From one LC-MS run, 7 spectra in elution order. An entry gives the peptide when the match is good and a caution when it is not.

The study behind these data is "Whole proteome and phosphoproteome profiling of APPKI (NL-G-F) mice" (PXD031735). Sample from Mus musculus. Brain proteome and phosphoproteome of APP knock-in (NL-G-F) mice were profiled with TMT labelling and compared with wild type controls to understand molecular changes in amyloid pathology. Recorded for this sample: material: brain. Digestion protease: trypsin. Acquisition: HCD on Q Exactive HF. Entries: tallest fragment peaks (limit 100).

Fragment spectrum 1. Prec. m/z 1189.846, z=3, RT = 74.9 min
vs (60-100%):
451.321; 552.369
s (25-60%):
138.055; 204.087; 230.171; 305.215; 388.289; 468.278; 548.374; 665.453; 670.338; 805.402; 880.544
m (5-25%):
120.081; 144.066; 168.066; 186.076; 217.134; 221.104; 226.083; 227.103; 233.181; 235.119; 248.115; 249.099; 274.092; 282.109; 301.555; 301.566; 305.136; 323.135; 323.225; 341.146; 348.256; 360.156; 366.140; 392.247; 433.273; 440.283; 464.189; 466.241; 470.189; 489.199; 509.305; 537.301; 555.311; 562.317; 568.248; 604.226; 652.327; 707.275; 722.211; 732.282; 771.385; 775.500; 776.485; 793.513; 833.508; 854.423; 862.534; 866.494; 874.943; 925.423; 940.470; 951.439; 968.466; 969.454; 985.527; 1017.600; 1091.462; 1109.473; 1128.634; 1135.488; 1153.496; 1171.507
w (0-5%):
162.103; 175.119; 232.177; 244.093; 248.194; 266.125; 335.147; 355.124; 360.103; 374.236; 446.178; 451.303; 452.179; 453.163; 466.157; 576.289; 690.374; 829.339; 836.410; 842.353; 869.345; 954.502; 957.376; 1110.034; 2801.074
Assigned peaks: 120.081 imm. F | 226.083 EN-H2O internal | 227.103 PE internal | 244.093 EN internal | 266.125 QH internal | 305.215 whole tag | 323.135 PEN-H2O internal | 341.146 PEN internal | 360.103 DED internal | 360.156 PFD internal | 440.283 a1 | 451.321 y1 | 466.241 HSQI internal | 468.278 b1 | 470.189 PENE internal | 489.199 EPFD internal | 509.305 y6²⁺ | 537.301 b2-H2O | 552.369 y2 | 555.311 b2 | 604.226 PFDED internal | 652.327 b3-H2O | 665.453 y3 | 670.338 b3 | 732.282 PFDEDQ internal | 771.385 b4 | 775.500 y4-H2O | 776.485 y4-NH3 | 793.513 y4 | 854.423 b5-H3PO4 | 862.534 y5-H2O | 874.943 y12²⁺ | 880.544 y5 | 969.454 b6-H3PO4 | 1017.600 y6 | 1128.634 y7-NH3
Call: (+304.21)-YSDTT(+79.97)DS(+79.97)DPENEPFDEDQHSQITK(+304.21) as its M+1 isotope
Estimated confidence: fairly high
Other candidates: (+304.21)-YSDTT(+79.97)DS(+79.97)DPEN(+0.98)EPFDEDQHSQITK(+304.21) [very low]
Modifications: a TMTpro tag on the N-terminus, phosphorylation on T5, phosphorylation on S7 and a TMTpro tag on K24 | Molecular formula: C132[13C]14H220N32[15N]4O63P2 | Bond coverage: 11 of 23 | Source protein: Phosphatidylinositol 3,4,5-trisphosphate 3-phosphatase and dual-specificity protein phosphatase PTEN (Pten, O08586) | Species: Mus musculus

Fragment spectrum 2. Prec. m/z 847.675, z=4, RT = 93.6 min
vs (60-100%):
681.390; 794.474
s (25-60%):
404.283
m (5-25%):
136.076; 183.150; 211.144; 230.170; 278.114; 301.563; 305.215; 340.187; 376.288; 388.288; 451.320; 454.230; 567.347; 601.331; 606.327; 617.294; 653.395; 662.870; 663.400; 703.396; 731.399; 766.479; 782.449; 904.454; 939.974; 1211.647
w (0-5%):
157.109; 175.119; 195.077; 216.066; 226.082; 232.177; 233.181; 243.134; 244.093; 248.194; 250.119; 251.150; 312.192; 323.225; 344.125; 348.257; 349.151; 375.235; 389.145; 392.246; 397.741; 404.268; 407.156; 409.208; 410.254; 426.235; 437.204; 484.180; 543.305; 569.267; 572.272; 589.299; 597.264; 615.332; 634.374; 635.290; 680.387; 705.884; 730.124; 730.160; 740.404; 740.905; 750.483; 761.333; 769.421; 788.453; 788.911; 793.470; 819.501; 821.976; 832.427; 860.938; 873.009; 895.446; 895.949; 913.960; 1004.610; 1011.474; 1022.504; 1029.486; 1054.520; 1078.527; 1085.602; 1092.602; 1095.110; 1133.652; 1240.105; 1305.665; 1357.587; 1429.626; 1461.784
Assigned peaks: 136.076 imm. Y | 183.150 IP-CO internal | 211.144 IP internal | 226.082 EN-H2O internal | 243.134 LE internal | 244.093 EN internal | 250.119 YN-CO internal | 251.150 HL internal | 278.114 YN internal | 305.215 whole tag | 340.187 PLE internal | 349.151 NYA internal | 376.288 a1 | 389.145 ENY-H2O internal | 404.283 b1 | 407.156 ENY internal | 410.254 y4²⁺ | 451.320 y1 | 454.230 PLEN internal | 543.305 y6²⁺ | 567.347 b2 | 606.327 y8-H3PO4²⁺ | 617.294 PLENY internal | 653.395 a3 | 662.870 y9-H3PO4²⁺ | 663.400 y3 | 681.390 b3 | 731.399 y10-H3PO4²⁺ | 766.479 a4 | 788.911 y11-H3PO4²⁺ | 794.474 b4 | 819.501 y4 | 832.427 y12-H3PO4²⁺ | 860.938 y13-H3PO4²⁺ | 904.454 y14-H3PO4²⁺ | 939.974 y15-H3PO4²⁺ | 1004.610 b6 | 1078.527 y17-H3PO4²⁺ | 1085.602 y6 | 1133.652 b7 | 1211.647 y8-H3PO4 | 1461.784 y10-H3PO4
Call: (+304.21)-VYNIPLENYASGSDHLGS(+79.97)HERPDK(+304.21) as its M+1 isotope
Estimated confidence: high
Modifications: a TMTpro tag on the N-terminus, phosphorylation on S18 and a TMTpro tag on K24 | Molecular formula: C133[13C]14H227N36[15N]4O49P | Bond coverage: 10 of 23 | Source protein: Leucine-rich repeat-containing protein 7 (Lrrc7, Q80TE7) | Species: Mus musculus

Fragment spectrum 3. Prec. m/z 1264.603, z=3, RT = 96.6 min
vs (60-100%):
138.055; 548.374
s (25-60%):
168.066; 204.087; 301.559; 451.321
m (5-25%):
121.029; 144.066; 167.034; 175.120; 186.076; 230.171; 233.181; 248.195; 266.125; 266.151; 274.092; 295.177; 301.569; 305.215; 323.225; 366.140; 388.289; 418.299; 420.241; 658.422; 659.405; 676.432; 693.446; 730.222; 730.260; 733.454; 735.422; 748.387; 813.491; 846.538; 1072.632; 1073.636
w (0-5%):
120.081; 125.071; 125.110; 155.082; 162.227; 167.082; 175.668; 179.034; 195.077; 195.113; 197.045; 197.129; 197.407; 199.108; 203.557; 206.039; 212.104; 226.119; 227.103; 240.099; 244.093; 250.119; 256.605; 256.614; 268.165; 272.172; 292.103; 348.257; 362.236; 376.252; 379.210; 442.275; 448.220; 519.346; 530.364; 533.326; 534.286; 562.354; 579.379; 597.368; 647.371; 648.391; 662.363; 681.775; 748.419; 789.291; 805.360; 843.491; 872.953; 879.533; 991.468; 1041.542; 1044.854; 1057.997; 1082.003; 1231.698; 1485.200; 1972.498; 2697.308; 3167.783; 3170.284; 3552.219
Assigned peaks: 305.215 whole tag | 420.241 b1 | 451.321 y1 | 562.354 y2-NH3 | 579.379 y2 | 658.422 y3-H2O | 659.405 y3-NH3 | 662.363 b6-H3PO4²⁺ | 676.432 y3 | 733.454 y4 | 846.538 y5 | 1072.632 y7 | 1073.636 y7 13C
Call: (+304.21)-DK(+304.21)WS(+79.97)TDQEDGSDQDLAGT(+79.97)PELGPQK(+304.21) as its M+2 isotope
Estimated confidence: low
Other candidates: (+304.21)-DK(+304.21)WST(+79.97)DQEDGSDQDLAGT(+79.97)PELGPQK(+304.21) as its M+2 isotope [very low]; (+304.21)-DK(+304.21)WS(+79.97)TDQEDGS(+79.97)DQDLAGTPELGPQK(+304.21) as its M+2 isotope [very low]; (+304.21)-DK(+304.21)WST(+79.97)DQEDGS(+79.97)DQDLAGTPELGPQK(+304.21) as its M+2 isotope [very low]
Source protein: Protein cordon-bleu (Cobl, Q5NBX1) | Species: Mus musculus

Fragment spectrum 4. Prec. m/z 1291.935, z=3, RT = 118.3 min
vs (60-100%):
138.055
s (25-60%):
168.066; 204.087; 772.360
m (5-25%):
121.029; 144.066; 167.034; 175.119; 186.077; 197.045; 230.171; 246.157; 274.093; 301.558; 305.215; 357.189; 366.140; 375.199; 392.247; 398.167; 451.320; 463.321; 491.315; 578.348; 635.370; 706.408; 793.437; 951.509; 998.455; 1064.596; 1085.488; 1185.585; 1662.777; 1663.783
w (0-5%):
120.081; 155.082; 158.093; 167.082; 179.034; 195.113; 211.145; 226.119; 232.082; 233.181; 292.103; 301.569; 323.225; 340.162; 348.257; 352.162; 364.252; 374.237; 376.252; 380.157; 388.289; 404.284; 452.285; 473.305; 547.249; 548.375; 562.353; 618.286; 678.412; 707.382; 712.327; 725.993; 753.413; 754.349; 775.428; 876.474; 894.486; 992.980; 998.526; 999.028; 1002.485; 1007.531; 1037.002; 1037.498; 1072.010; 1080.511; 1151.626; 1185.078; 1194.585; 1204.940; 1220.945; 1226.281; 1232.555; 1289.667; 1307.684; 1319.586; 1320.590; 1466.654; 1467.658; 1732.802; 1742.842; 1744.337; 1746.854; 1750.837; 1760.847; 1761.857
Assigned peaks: 120.081 imm. F | 158.093 y1-NH3 | 175.119 y1 | 226.119 PGA internal | 246.157 y2 | 305.215 whole tag | 357.189 y3-H2O | 364.252 a1 | 375.199 y3 | 392.247 b1 | 398.167 PGAGD internal | 463.321 a2 | 473.305 b2-H2O | 491.315 b2 | 547.249 y5 | 578.348 b3 | 618.286 y6 | 635.370 b4 | 678.412 a5 | 706.408 b5 | 754.349 y8-H2O | 772.360 y8 | 775.428 b6-H2O | 793.437 b6 | 876.474 b7-H2O | 894.486 b7 | 951.509 b8 | 992.980 y19-H3PO4²⁺ | 998.455 y10 | 1064.596 b9 | 1085.488 y11 | 1151.626 b10 | 1185.078 y23-H3PO4²⁺ | 1185.585 y23-H3PO4²⁺ 13C | 1232.555 y12 | 1307.684 b12-H3PO4 | 1319.586 y13 | 1320.590 y13 13C | 1466.654 y14 | 1467.658 y14 13C | 1662.777 y16 | 1663.783 y16 13C
Call: (+304.21)-SVSGASTGLSSS(+79.97)PLSSPRS(+79.97)PVFSFSPEPGAGDEAR as its M+2 isotope
Estimated confidence: low
Other candidates: (+304.21)-SVSGASTGLSS(+79.97)SPLSSPRS(+79.97)PVFSFSPEPGAGDEAR as its M+2 isotope [very low]; (+304.21)-SVSGASTGLSSSPLSS(+79.97)PRS(+79.97)PVFSFSPEPGAGDEAR as its M+2 isotope [very low]; (+304.21)-SVSGASTGLSSS(+79.97)PLSS(+79.97)PRSPVFSFSPEPGAGDEAR as its M+2 isotope [very low]
Source protein: Serine/threonine-protein kinase BRSK1 (Brsk1, Q5RJI5) | Species: Mus musculus

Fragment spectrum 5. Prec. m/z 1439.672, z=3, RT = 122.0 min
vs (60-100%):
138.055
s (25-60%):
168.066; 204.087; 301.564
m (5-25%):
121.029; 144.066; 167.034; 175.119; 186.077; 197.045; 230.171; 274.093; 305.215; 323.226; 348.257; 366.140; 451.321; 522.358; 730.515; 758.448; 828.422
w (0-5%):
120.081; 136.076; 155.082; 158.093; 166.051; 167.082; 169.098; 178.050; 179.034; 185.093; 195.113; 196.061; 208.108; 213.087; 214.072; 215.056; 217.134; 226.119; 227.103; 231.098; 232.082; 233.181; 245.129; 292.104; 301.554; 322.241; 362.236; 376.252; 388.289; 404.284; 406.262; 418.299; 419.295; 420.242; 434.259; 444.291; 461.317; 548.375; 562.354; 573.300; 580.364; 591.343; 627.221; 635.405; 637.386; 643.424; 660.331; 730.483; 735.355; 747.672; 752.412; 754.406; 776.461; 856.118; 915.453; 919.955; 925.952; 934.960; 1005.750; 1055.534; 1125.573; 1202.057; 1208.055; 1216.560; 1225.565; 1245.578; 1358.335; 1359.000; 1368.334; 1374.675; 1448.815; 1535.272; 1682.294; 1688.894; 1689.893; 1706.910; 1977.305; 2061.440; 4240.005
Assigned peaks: 120.081 imm. F | 136.076 imm. Y | 158.093 y1-NH3 | 175.119 y1 | 305.215 whole tag | 461.317 b1 | 573.300 y5 | 643.424 b3-H2O | 660.331 y6 | 758.448 b4-H2O | 776.461 b4 | 828.422 y8 | 915.453 y9 | 934.960 y18-H3PO4²⁺ | 1216.560 y23-H3PO4²⁺ | 1245.578 y13-H3PO4
Call: (+304.21)-RLSDS(+79.97)SFVANLPNGYMPDLQRPESSSS(+79.97)SPASPATER as its M+2 isotope
Estimated confidence: very low
Other candidates: (+304.21)-RLSDSS(+79.97)FVANLPNGYMPDLQRPESSSS(+79.97)SPASPATER as its M+2 isotope [very low]; (+304.21)-RLSDS(+79.97)SFVANLPNGYMPDLQRPESS(+79.97)SSSPASPATER as its M+2 isotope [very low]; (+304.21)-RLSDS(+79.97)SFVANLPNGYMPDLQRPES(+79.97)SSSSPASPATER as its M+2 isotope [very low]

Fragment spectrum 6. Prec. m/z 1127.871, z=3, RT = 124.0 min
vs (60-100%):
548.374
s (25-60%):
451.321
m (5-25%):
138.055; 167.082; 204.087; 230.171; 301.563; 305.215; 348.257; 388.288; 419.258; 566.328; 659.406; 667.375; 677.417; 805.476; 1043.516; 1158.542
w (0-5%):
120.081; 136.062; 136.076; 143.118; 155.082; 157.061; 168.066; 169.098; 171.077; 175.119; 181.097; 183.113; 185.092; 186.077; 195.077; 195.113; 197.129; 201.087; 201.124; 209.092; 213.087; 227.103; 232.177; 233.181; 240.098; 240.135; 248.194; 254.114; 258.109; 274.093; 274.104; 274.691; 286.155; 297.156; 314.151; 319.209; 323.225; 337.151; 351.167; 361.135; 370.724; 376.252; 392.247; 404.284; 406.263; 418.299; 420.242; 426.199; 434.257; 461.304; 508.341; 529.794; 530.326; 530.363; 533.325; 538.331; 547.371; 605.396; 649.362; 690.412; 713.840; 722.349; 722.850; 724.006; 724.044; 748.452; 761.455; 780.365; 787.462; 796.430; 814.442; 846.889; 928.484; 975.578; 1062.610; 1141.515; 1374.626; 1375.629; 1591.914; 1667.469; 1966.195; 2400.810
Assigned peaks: 120.081 imm. F | 167.082 PS-H2O internal | 183.113 LS-H2O internal | 185.092 PS internal | 201.087 AE internal | 201.124 LS internal | 209.092 EP-H2O internal | 227.103 EP internal | 240.098 GAE-H2O internal | 258.109 GAE internal | 274.104 SAD internal | 274.691 y2²⁺ | 305.215 whole tag | 361.135 SSAD internal | 419.258 b1 | 451.321 y1 | 530.363 y2-H2O | 538.331 a2 | 548.374 y2 | 566.328 b2 | 649.362 b3-H2O | 659.406 y3-H2O | 667.375 b3 | 677.417 y3 | 748.452 y4 | 787.462 y5-H2O | 796.430 b4-H2O | 805.476 y5 | 814.442 b4 | 928.484 b5 | 975.578 y7 | 1043.516 b6 | 1062.610 y8 | 1141.515 b7-NH3 | 1158.542 b7 | 1374.626 b9-H3PO4 | 1375.629 b9-H3PO4 13C
Call: (+304.21)-NFTFNDDFS(+79.97)PSSTSSADLSGLGAEPK(+304.21) as its M+2 isotope
Estimated confidence: low
Other candidates: (+304.21)-NFTFNDDFSPSSTSS(+79.97)ADLSGLGAEPK(+304.21) as its M+2 isotope [very low]; (+304.21)-NFTFNDDFSPS(+79.97)STSSADLSGLGAEPK(+304.21) as its M+2 isotope [very low]; (+304.21)-NFTFNDDFSPSSTS(+79.97)SADLSGLGAEPK(+304.21) as its M+2 isotope [very low]

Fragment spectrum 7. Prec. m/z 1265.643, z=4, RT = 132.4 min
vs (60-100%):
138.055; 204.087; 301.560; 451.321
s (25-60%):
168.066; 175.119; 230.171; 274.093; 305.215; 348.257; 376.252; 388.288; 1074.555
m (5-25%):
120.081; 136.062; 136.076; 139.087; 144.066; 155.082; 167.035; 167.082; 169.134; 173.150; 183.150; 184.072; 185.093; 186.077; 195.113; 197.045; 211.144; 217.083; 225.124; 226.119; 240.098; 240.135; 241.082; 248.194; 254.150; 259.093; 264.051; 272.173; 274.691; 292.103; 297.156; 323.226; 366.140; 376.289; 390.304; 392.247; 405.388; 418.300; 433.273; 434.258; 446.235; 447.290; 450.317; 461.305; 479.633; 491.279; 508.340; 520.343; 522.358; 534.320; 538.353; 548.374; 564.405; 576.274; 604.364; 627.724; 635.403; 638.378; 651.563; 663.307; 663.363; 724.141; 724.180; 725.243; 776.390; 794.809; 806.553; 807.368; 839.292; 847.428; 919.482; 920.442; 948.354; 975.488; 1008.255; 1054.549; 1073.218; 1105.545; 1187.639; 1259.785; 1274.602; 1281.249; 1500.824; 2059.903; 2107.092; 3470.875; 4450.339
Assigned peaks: 136.076 imm. Y | 175.119 y1 | 305.215 whole tag | 348.257 a1 | 376.252 b1 | 447.290 b2 | 534.320 b3 | 576.274 y5 | 663.307 y6 | 663.363 b4 | 776.390 y7 | 847.428 y8 | 919.482 b6 | 975.488 y9 | 1074.555 y10 | 1105.545 b8 | 1187.639 y11 | 2107.092 y19
Call: (+304.21)-AASEQQADASGGDS(+79.97)PK(+304.21)DESK(+304.21)PPYSYAQLIVQAISSAQDR as its M+1 isotope
Estimated confidence: low
Other candidates: (+304.21)-AASEQQADAS(+79.97)GGDSPK(+304.21)DESK(+304.21)PPYSYAQLIVQAISSAQDR as its M+1 isotope [very low]; (+304.21)-AASEQQADASGGDSPK(+304.21)DES(+79.97)K(+304.21)PPYSYAQLIVQAISSAQDR as its M+1 isotope [very low]
Source protein: Forkhead box protein K1 (Foxk1, P42128) | Species: Mus musculus